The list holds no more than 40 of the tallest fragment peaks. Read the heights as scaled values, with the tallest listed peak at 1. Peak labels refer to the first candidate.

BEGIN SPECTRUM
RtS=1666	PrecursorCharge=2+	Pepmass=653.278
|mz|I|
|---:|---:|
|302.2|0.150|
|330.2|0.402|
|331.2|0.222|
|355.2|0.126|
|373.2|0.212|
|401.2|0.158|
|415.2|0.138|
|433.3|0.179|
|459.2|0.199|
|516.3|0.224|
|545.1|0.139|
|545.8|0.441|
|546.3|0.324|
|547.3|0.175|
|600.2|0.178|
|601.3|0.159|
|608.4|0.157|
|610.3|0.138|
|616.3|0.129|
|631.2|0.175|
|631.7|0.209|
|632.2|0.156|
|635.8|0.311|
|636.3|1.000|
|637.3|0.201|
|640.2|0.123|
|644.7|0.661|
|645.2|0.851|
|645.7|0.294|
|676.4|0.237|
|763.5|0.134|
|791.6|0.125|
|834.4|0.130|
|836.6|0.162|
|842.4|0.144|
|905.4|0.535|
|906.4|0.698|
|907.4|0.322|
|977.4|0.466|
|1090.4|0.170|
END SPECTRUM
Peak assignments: 546.3 -> y5, 905.4 -> y8, 330.2 -> b3, 401.2 -> b4, 516.3 -> b5, 631.2 -> b6, 415.2 -> y4-NH3, 302.2 -> a3, 373.2 -> a4, 644.7 -> prec-H2O++, 645.2 -> prec-NH3++
Top candidate: TDLADDENGEAR 99%
Mods: none
Chemical formula: C50H80N16O25
Monoisotopic mass: 1304.5481 Da
Matched intensity: 35%
Bond coverage: 5 of 11
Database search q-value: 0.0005
Protein's organism: Prymnesium parvum
Measured neutral mass: 1304.541 Da

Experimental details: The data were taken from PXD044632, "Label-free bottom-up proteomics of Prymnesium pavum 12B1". Sample species: Prymnesium parvum. Sample conditions: strain: 12B1; material: lyophilized cell pellet; extract: tryptic peptides (urea/SDS lysate). The protease used was trypsin. The peptide ions were fragmented by CID; the mass spectrometer was Orbitrap Fusion. Fragments were measured at unit resolution, so match them within 0.5 m/z.